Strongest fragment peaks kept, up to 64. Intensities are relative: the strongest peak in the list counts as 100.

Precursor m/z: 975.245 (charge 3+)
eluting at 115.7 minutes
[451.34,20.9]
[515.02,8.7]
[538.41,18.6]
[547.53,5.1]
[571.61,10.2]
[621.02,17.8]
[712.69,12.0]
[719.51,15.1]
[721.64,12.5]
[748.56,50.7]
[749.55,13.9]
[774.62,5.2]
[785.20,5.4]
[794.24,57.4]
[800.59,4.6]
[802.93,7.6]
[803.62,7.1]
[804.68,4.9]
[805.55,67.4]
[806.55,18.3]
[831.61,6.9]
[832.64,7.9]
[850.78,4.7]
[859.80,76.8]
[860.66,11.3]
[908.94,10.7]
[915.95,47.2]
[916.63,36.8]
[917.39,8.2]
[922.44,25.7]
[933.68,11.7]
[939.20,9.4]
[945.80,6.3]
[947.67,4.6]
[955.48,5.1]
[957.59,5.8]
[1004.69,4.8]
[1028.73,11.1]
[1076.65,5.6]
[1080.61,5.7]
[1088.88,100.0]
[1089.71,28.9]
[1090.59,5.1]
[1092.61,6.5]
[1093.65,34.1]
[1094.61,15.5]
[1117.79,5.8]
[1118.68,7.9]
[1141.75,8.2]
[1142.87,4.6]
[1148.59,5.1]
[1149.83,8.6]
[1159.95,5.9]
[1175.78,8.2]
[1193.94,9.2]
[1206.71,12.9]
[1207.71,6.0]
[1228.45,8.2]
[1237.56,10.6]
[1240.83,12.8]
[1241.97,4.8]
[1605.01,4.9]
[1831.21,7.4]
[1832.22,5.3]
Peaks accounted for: 451.34 [y1] | 515.02 [b7^2] | 538.41 [y2] | 547.53 [y7^2] | 571.61 [b8^2] | 621.02 [b9^2] | 712.69 [b11-18^2] | 719.51 [b4] | 721.64 [b11^2] | 748.56 [y4] | 749.55 [y4 13C] | 794.24 [b12-18^2] | 802.93 [b12^2] | 805.55 [y5] | 806.55 [y5 13C] | 850.78 [b13-18^2] | 859.80 [b13^2] | 915.95 [b14^2] | 933.68 [y6] | 1028.73 [b7] | 1076.65 [y7-17] | 1088.88 [b17^2] | 1093.65 [y7] | 1094.61 [y7 13C] | 1141.75 [b8] | 1142.87 [b8 13C] | 1159.95 [y18^2] | 1193.94 [b19^2] | 1206.71 [y8] | 1207.71 [y8 13C] | 1228.45 [b20-18^2] | 1237.56 [b20^2] | 1240.83 [b9] | 1241.97 [b9 13C] | 1605.01 [b12] | 1831.21 [b14] | 1832.22 [b14 13C]
Proposed peptide: (tmtpro)-SITLPVILVNSYLIC(cam)QGPLSK(tmtpro)
Match confidence: 0.99
Modifications: a TMTpro tag on the N-terminus, carbamidomethylation on C15 and a TMTpro tag on K21 | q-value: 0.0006 | Protein match: Leucine-rich repeat, immunoglobulin-like domain and transmembrane domain-containing protein 2 (LRIT2, A6NDA9) | Location: 217-237 | Species: Homo sapiens | Observed mass: 2922.713 Da

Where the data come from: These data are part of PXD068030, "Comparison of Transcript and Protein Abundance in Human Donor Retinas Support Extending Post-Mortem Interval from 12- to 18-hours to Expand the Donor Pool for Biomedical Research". organism=Homo sapiens. Experimental condition: material: retina (macular punch inferior to fovea); mixed in multiplex: post-mortem interval 12 h and 18 h, 7 donors; fraction: high pH fraction 50% acetonitrile. The digestion used trypsin. For these measurements the instrument was Orbitrap Eclipse and fragmentation was done by CID. Expect fragment mass errors of up to 0.5 m/z.